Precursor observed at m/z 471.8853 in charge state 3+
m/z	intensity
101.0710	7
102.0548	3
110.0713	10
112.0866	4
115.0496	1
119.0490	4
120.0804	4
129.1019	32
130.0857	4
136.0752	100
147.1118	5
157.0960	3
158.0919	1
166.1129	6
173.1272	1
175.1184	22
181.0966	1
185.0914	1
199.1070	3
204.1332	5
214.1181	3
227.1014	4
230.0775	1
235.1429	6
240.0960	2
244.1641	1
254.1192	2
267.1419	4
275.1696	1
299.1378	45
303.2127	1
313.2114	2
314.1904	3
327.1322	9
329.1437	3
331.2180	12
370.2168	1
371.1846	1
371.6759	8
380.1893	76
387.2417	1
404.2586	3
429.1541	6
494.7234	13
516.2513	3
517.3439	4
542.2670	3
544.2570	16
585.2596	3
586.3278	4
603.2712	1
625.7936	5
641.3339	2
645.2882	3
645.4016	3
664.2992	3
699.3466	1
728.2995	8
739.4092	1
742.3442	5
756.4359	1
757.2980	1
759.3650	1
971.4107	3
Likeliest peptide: YYVGGDPESDRR
Estimated confidence: 99%
Not ruled out: nothing close
Calculated monoisotopic mass: 1412.6321 Da | Mass error: +1.4 ppm | Intensity explained: 79% | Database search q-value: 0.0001 | Measured neutral mass: 1412.634 Da
Peaks accounted for: 175.12: y1, 331.22: y2, 166.11: y2^2, 267.14: y4^2, 759.37: y6, 380.19: y6^2, 494.72: y9^2, 544.26: y10^2, 625.79: y11^2, 327.13: b2, 158.09: y1-NH3, 314.19: y2-NH3, 516.25: y4-NH3, 645.29: y5-NH3, 742.34: y6-NH3, 371.18: y6-H2O^2, 371.68: y6-NH3^2, 971.41: y9-NH3, 299.14: a2, 115.05: int GG, 129.10: int VG-CO, 157.10: int VG, 199.11: int PE-CO, 214.12: int VGG, 227.10: int PE, 230.08: int GGD, 329.14: int VGGD, 585.26: int PESDR, 102.05: Imm-E, 112.09: Imm-R-NH3, 136.08: Imm-Y

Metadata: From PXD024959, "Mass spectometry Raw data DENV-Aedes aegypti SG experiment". Organisms in this study: Aedes aegypti and Dengue virus. Digestion: trypsin.